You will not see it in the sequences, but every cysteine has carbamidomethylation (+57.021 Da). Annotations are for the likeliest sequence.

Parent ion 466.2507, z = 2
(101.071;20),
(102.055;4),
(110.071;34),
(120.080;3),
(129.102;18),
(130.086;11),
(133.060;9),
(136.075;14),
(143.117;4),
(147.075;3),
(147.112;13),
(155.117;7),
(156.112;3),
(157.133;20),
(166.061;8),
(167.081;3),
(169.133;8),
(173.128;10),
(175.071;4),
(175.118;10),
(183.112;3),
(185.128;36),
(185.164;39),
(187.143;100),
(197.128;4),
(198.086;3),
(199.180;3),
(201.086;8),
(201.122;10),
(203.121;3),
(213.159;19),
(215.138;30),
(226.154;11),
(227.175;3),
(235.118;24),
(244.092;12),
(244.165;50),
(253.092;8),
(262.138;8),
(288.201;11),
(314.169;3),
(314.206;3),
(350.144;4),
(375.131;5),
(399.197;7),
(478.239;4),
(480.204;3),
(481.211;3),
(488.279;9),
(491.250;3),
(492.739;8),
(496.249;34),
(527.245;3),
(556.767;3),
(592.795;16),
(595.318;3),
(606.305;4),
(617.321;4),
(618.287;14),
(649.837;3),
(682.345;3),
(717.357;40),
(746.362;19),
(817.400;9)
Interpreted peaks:
y1: 147.112
y2: 244.165
y5: 618.287
y6: 717.357
b2: 215.138
b3: 314.206
y1-H2O: 129.102
y1-NH3: 130.086
y2-H2O: 226.154
b2-H2O: 197.128
a2: 187.143
MQD internal: 375.131
Q immonium: 101.071
Candidates, best first: {"TLVMQDPK": "highly likely, 95%"}
Modified residues: none; Calculated monoisotopic mass: 930.4845 Da; Error: +2.6 ppm; Explained intensity: 40%; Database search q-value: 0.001; Measured neutral mass: 930.487 Da

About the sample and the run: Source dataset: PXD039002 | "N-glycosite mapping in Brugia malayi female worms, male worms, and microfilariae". Species: Brugia malayi. Recorded for this sample: material: whole worms; time: adult female; treatment: PNGase F deglycosylation in 18O water; extract: total tryptic peptides (no enrichment). The digesting enzyme was trypsin. Instrument used: Q Exactive. Fragmentation used: HCD.